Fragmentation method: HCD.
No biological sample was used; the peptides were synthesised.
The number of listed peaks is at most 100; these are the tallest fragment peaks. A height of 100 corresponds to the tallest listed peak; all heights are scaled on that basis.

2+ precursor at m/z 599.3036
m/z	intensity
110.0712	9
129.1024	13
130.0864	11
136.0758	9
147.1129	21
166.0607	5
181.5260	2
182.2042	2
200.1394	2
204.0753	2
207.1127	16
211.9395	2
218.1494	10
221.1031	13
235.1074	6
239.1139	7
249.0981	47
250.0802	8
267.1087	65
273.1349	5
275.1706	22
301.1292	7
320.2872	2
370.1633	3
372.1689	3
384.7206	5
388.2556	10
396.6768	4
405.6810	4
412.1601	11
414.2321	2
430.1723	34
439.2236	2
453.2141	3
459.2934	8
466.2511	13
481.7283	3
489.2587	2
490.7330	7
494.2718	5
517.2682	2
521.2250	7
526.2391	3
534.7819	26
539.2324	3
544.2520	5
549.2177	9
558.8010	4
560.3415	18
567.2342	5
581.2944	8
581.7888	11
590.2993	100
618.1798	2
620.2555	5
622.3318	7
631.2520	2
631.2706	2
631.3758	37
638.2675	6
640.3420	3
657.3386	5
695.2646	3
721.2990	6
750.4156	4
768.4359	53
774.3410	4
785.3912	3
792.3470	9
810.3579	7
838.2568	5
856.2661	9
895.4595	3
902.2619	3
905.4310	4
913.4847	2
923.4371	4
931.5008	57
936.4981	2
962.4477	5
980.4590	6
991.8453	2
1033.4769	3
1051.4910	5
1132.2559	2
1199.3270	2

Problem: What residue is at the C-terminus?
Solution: Lysine [K].

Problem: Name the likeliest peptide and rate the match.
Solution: EHYHATALGAK (99%)

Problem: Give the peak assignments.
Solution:
imm(H)	110.0712
y1-H2O	129.1024
y1-NH3	130.0864
imm(Y)	136.0758
y1	147.1129
y2-H2O	200.1394
y2	218.1494
a2	239.1139
b2-H2O	249.0981
b2	267.1087
internal HY-CO	273.1349
y3	275.1706
internal HY	301.1292
b6++	370.1633
internal YHA	372.1689
y8++	384.7206
y4	388.2556
b7-H2O++	396.6768
b7++	405.6810
b3-H2O	412.1601
b3	430.1723
b8-H2O++	453.2141
y5	459.2934
y9++	466.2511
b9-H2O++	481.7283
b9++	490.7330
y10++	534.7819
a4	539.2324
b4-H2O	549.2177
y6	560.3415
b4	567.2342
prec-H2O++	590.2993
b5-H2O	620.2555
y7	631.3758
b5	638.2675
b6-H2O	721.2990
y8	768.4359
b7-H2O	792.3470
b7	810.3579
b8-H2O	905.4310
y9-H2O	913.4847
b8	923.4371
y9	931.5008
b9-H2O	962.4477
b9	980.4590
b10-H2O	1033.4769
b10	1051.4910

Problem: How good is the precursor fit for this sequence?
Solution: The error is -1.0 ppm, given a calculated m/z of 599.3042.